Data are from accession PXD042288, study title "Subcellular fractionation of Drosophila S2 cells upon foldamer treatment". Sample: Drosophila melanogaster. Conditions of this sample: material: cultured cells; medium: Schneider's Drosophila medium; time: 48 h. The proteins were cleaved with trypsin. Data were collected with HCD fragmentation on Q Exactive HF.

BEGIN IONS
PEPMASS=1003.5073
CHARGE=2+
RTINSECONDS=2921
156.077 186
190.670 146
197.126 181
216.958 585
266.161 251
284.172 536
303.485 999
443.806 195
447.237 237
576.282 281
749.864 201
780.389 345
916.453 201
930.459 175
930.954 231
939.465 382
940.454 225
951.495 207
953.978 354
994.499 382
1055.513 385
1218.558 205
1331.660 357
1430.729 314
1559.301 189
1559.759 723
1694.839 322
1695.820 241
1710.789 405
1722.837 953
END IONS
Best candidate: VPVPDERFDYLVEYHK, 99%
Modified residues: none; Monoisotopic mass: 2004.9945 Da; Mass error: +2.8 ppm; Explained intensity: 68%; Backbone bonds with an ion: 11 of 15; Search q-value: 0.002; Order taken from the database: P4-D5, E6-D9
Labelled peaks: [(1722.84, "b14+"), (1559.76, "b13+"), (284.17, "y2+"), (1710.79, "y13+"), (1055.51, "b9+"), (994.50, "prec-H2O++"), (1331.66, "b11+"), (953.98, "y15++"), (780.39, "b13++"), (1694.84, "a14+"), (1430.73, "b12+"), (576.28, "y4+"), (266.16, "y2-H2O+"), (447.24, "y3+"), (930.95, "b15++ isotope"), (951.50, "y7+"), (1218.56, "b10+"), (749.86, "y11++"), (197.13, "b2+"), (930.46, "b15++")]